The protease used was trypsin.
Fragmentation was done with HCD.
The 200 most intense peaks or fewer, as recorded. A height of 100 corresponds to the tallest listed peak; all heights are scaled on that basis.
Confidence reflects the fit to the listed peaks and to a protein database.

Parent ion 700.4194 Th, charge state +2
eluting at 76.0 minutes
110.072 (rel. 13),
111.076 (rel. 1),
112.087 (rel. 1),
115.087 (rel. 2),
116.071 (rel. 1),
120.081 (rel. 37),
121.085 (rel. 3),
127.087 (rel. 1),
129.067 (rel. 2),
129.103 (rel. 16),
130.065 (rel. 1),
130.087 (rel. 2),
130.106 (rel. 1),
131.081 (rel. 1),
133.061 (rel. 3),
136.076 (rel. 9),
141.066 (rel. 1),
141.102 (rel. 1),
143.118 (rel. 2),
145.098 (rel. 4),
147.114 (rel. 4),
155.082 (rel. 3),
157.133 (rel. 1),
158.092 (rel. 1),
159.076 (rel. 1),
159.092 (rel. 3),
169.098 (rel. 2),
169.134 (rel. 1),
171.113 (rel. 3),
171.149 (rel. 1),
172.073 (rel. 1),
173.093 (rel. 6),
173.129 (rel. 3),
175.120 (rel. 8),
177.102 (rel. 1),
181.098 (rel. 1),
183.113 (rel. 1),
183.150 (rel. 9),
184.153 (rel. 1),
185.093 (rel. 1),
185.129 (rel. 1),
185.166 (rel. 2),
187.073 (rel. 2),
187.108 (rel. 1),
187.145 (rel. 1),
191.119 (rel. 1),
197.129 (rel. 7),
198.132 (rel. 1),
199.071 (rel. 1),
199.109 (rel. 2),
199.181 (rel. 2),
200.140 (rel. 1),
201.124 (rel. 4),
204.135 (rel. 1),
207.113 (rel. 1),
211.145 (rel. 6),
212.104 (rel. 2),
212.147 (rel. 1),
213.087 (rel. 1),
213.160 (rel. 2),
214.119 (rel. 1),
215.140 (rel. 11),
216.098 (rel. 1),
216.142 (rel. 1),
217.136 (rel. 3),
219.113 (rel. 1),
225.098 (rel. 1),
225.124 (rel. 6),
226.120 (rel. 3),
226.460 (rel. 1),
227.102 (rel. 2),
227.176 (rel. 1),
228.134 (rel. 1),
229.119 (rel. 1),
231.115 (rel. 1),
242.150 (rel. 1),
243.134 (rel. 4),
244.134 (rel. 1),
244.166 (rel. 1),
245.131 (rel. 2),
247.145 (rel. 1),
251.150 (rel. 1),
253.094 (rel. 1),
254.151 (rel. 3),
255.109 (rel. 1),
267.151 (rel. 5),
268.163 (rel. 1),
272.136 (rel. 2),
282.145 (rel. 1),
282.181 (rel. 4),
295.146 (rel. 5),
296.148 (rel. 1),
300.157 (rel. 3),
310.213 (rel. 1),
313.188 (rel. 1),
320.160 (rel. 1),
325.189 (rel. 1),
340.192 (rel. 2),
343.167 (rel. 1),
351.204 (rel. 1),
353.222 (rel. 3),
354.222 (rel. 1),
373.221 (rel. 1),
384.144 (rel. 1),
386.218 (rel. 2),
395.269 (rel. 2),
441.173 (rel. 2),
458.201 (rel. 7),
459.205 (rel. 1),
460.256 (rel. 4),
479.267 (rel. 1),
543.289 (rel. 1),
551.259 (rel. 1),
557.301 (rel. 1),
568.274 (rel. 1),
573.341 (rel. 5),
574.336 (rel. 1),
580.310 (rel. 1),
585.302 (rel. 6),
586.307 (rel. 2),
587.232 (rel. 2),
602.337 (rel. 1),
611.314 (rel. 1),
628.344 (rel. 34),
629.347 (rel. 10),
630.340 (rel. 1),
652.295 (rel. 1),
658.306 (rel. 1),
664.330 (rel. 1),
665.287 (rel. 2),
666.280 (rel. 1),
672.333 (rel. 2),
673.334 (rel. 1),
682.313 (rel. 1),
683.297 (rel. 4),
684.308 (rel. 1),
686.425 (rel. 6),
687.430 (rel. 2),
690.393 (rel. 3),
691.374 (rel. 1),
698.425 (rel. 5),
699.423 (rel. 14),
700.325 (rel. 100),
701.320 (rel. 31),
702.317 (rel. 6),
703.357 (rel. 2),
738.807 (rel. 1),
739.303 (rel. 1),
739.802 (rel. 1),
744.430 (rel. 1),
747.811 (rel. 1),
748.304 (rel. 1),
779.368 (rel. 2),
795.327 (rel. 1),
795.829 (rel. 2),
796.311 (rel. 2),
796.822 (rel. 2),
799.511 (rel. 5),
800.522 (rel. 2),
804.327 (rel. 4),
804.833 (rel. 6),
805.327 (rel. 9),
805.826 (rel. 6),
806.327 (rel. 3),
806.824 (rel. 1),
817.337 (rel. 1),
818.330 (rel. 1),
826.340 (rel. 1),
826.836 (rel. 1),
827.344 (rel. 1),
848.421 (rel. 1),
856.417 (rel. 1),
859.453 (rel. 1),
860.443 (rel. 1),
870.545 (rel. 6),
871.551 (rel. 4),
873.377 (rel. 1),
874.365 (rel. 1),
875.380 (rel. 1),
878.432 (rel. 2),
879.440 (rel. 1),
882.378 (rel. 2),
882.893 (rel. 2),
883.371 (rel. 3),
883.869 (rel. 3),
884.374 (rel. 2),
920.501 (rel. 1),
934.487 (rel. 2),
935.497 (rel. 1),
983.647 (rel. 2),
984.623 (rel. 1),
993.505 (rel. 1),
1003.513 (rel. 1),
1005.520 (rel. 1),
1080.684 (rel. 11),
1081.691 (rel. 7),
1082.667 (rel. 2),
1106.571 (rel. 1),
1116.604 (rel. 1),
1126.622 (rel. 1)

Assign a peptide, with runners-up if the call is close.
TAFPLALILSPTR [confident, 99%]

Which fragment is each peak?
imm(R-NH3) at 112.087, imm(F) at 120.081, imm(F) 13C at 121.085, a2 at 145.098, b2-H2O at 155.082, y1-NH3 at 158.092, b2 at 173.093, y1 at 175.120, internal PLA at 282.181, b3 at 320.160, y3 at 373.221, internal PLAL at 395.269, y4 at 460.256, y5 at 573.341, y6 at 686.425, y6 13C at 687.430, y7 at 799.511, y8 at 870.545, y8 13C at 871.551, y10 at 1080.684, y10 13C at 1081.691

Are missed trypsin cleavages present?
Count: 0.

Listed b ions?
b2 and b3.

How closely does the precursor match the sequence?
The deviation from the calculated m/z of 700.4190 is +0.5 ppm.

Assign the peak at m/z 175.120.
m/z 175.120 is due to y1, that is, the last residue (R), charge 1+.